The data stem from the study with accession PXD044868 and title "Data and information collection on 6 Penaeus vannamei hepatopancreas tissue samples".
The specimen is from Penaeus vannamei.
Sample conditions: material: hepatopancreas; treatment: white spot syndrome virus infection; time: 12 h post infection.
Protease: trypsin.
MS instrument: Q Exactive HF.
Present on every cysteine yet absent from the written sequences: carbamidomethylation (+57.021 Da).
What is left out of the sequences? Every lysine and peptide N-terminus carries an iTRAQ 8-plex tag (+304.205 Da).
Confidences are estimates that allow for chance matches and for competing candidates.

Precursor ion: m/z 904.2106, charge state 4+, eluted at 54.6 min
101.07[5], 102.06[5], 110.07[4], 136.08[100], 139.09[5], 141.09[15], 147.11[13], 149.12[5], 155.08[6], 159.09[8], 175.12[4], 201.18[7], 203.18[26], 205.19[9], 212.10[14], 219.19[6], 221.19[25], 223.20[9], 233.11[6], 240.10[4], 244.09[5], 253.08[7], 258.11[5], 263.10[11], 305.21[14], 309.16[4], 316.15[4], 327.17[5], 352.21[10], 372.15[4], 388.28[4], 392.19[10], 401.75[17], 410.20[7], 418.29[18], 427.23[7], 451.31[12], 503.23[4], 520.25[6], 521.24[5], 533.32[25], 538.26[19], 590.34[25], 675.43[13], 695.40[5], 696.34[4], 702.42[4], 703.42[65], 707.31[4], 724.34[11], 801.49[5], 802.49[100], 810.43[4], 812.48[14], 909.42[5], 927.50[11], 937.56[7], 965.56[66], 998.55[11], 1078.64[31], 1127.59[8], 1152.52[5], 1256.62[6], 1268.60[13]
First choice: IDGIVYLPGGPTQWGQNEQEEADKFDV
Confidence in the match: 99%
PTMs: only the fixed ones | Mass error: -1.8 ppm | Intensity explained: 70% | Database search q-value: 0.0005 | Protein match: Uncharacterized protein (C7M84_022289, A0A3R7MS62) | Location: 76-102 | Taxon: Penaeus vannamei | Specificity: one end was not made by the enzyme
Interpreted peaks: 101.07: Q immonium; 102.06: E immonium; 136.08: Y immonium; 155.08: PG internal; 159.09: W immonium; 212.10: PGG internal; 233.11: y2; 240.10: EQ-18 internal; 244.09: NE internal; 258.11: EQ internal; 263.10: FD internal; 309.16: PGGP internal; 327.17: PTQ internal; 410.20: PGGPT internal; 418.29: b1; 533.32: b2; 538.26: PGGPTQ internal; 590.34: b3; 675.43: a4; 695.40: DKF internal; 703.42: b4; 802.49: b5; 810.43: DKFD internal; 812.48: y4; 927.50: y5; 937.56: a6; 965.56: b6; 998.55: y6; 1078.64: b7; 1127.59: y7; 1256.62: y8; 1268.60: y20(2+)